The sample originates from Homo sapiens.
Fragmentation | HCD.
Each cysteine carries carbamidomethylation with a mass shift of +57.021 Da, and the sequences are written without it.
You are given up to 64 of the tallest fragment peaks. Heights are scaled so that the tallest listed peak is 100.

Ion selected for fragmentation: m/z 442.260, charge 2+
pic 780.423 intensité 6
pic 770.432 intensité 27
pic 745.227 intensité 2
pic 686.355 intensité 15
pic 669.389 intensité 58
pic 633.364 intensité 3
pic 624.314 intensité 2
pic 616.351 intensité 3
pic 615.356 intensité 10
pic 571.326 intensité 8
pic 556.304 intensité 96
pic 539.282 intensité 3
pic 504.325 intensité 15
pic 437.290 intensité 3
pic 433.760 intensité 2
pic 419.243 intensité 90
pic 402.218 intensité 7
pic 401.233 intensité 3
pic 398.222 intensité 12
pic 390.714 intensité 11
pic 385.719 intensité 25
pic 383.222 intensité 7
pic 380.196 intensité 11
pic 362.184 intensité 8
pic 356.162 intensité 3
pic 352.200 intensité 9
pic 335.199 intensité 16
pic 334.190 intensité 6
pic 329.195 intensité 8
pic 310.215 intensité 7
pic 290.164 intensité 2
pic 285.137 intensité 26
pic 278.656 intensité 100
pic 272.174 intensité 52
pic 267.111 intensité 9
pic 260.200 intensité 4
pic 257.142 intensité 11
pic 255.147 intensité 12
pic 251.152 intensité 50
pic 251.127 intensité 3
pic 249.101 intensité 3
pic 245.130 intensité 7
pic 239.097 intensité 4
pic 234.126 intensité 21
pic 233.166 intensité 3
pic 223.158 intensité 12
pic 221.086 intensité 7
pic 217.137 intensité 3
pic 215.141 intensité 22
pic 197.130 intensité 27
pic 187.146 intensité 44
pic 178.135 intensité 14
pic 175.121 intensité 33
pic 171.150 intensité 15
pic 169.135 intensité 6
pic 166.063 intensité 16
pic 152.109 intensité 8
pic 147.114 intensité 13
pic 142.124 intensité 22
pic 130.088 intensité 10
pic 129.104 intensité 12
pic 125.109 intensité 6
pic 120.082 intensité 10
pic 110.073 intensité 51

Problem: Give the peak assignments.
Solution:
  110.073 imm. H
  120.082 imm. F
  175.121 y1
  187.146 a2
  197.130 b2-H2O
  215.141 b2
  217.137 internal FP-CO
  223.158 internal LH-CO
  245.130 internal FP
  251.152 internal LH
  255.147 y2-NH3
  257.142 internal HF-CO
  272.174 y2
  278.656 y4(2+)
  285.137 internal HF
  310.215 b3-H2O
  334.190 internal TLH-H2O
  335.199 y5(2+)
  352.200 internal TLH
  385.719 y6(2+)
  398.222 internal LHF
  401.233 y3-H2O
  402.218 y3-NH3
  419.243 y3
  539.282 y4-NH3
  556.304 y4
  669.389 y5
  770.432 y6

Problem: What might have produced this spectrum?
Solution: LTLHFPR
Est. probability: 0.90

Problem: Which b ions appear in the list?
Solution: b2.

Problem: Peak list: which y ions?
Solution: y1, y2, y3, y4, y5 and y6.

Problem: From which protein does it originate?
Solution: DNA repair endonuclease XPF (ERCC4, Q92889), residues 791 to 797.

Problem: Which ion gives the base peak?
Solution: m/z 278.656 is assigned as y4(2+), that is, the last 4 residues (HFPR), charge 2+.